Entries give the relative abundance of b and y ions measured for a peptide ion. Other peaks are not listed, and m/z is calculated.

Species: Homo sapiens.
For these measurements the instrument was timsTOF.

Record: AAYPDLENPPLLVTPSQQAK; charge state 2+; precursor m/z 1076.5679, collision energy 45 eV
306.145; 13 b3+
346.208; 30 y3+
403.198; 27 b4+
474.267; 16 y4+
518.225; 20 b5+
631.309; 32 b6+
658.352; 62 y6+
759.400; 100 y7+
760.351; 63 b7+
858.468; 53 y8+
874.394; 89 b8+
971.447; 27 b9+
971.552; 21 y9+
1068.500; 15 b10+
1084.636; 13 y10+
1181.584; 19 b11+
1181.689; 11 y11+
1278.742; 38 y12+
1294.668; 9 b12+
1392.785; 17 y13+
1393.736; 9 b13+
1494.784; 18 b14+
1521.827; 9 y14+
1634.911; 12 y15+

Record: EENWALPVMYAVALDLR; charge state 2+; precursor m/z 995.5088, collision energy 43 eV
373.135; 100 b3+
403.230; 86 y3+
559.215; 61 b4+
587.351; 64 y5+
630.252; 75 b5+
686.420; 90 y6+
743.336; 84 b6+
757.457; 40 y7+
1247.682; 57 y11+
1360.766; 53 y12+

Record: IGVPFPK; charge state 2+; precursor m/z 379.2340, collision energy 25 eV
244.166; 27 y2+
270.181; 5 b3+
391.234; 20 y3+
488.287; 100 y4+
587.355; 9 y5+
644.377; 86 y6+

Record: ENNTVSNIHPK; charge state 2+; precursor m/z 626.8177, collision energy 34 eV
381.224; 41 y3+
558.252; 75 b5+
608.352; 100 y5+
645.284; 46 b6+
695.383; 32 y6+
794.452; 62 y7+
1009.543; 36 y9+

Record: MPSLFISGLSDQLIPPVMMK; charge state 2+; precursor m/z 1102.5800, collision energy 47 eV
409.194; 48 y3+
576.285; 31 b5+
689.369; 53 b6+
702.368; 48 y6+
815.452; 41 y7+
928.536; 100 y8+
946.507; 29 b9+
1056.594; 44 y9+
1502.792; 47 b14+
1515.791; 28 y14+